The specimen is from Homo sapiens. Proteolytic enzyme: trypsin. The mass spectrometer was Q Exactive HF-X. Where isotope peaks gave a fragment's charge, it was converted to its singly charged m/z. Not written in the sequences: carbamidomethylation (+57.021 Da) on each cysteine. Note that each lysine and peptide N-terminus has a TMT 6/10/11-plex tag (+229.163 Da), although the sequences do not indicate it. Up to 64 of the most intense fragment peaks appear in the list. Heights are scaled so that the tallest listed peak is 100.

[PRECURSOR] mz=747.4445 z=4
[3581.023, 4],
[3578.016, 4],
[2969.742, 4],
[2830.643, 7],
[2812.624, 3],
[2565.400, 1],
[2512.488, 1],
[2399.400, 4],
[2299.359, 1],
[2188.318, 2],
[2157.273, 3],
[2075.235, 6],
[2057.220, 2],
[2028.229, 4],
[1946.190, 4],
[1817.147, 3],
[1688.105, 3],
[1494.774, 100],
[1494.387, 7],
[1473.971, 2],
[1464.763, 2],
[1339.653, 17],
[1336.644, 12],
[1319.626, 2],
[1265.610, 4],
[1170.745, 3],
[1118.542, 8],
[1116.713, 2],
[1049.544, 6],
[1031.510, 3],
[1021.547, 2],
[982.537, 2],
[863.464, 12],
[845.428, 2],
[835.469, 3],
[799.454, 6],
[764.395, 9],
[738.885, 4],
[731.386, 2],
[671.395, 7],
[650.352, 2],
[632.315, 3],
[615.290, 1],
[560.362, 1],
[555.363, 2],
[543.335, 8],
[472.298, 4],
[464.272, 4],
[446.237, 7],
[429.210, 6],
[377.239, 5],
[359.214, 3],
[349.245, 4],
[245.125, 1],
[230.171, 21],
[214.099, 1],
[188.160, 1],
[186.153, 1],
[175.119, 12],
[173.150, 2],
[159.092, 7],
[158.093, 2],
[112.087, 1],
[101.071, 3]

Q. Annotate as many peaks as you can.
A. 175.119 (y1 +R); 555.363 (y5); 1116.713 (y8 +FGK); 1473.971 (y9 +K); 1688.105 (y11 +TI); 1817.147 (y12 +E); 1946.190 (y13 +E); 2075.235 (y14 +E); 2188.318 (y15 +I); 359.214 (b1 +E); 472.298 (b2 +L); 543.335 (b3 +A); 671.395 (b4 +Q); 799.454 (b5 +Q); 158.093 (y1-NH3); 2057.220 (y14-H2O); 2299.359 (y16-NH3); 101.071 (imm Q); 112.087 (imm R-NH3); 230.171 (intact tag)

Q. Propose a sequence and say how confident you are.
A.
1) ELAQQIEEETIKFGKPLGIR: very strong

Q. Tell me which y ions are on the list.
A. y1, y5, y8, y9, y11, y12, y13, y14 and y15.